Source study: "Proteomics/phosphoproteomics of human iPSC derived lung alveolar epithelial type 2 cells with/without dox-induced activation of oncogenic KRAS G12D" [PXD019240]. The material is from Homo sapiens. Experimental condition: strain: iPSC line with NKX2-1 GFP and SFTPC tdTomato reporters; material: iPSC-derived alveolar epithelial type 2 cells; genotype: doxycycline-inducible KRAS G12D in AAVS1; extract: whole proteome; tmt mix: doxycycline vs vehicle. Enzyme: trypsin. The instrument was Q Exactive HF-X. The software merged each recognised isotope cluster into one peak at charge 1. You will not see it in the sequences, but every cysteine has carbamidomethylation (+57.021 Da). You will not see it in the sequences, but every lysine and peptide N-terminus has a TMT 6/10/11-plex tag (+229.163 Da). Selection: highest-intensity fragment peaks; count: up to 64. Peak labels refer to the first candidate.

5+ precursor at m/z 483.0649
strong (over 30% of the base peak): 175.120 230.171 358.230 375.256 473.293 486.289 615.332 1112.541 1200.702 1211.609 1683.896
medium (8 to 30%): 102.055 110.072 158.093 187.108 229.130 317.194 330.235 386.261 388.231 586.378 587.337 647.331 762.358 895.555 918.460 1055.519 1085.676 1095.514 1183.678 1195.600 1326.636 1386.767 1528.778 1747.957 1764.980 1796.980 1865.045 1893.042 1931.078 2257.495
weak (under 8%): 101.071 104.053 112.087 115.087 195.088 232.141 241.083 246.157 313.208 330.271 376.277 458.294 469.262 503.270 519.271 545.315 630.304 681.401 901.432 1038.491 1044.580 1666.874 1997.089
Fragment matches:
- imm Q, 101.07
- imm E, 102.06
- imm M, 104.05
- imm H, 110.07
- imm R-NH3, 112.09
- y1-NH3, 158.09
- y1, 175.12
- internal GH, 195.09
- y2-NH3, 229.13
- cleaved tag, 230.17
- y2, 246.16
- y3, 317.19
- a1, 330.24
- b1, 358.23
- y4, 388.23
- a2, 458.29
- b2-NH3, 469.26
- internal KD, 473.29
- b2, 486.29
- y5, 519.27
- internal LKD, 586.38
- a3, 587.34
- b3, 615.33
- y6-NH3, 630.30
- y6, 647.33
- y7, 762.36
- y8-NH3, 901.43
- y8, 918.46
- y9-NH3, 1038.49
- y9, 1055.52
- b5, 1085.68
- y10-NH3, 1095.51
- y10, 1112.54
- b6-NH3, 1183.68
- b6, 1200.70
- y11, 1211.61
- y12, 1326.64
- y13-NH3, 1666.87
- y13, 1683.90
- b11-NH3, 1747.96
- b11, 1764.98
- y14, 1796.98
- a12, 1865.05
- b12, 1893.04
Sequence: QQELKDVGHRDQMAAAR
Reliability: very strong, 99%
Elemental formula: C95[13C]8H173N31[15N]2O31S
Calculated monoisotopic mass: 2410.2905 Da
Cleavages seen: 16 of 16
From protein: Catenin alpha-1 (CTNNA1, P35221)
Protein positions: 195-211
Species: Homo sapiens
Precursor neutral mass: 2410.288 Da
Order not shown by the fragments: none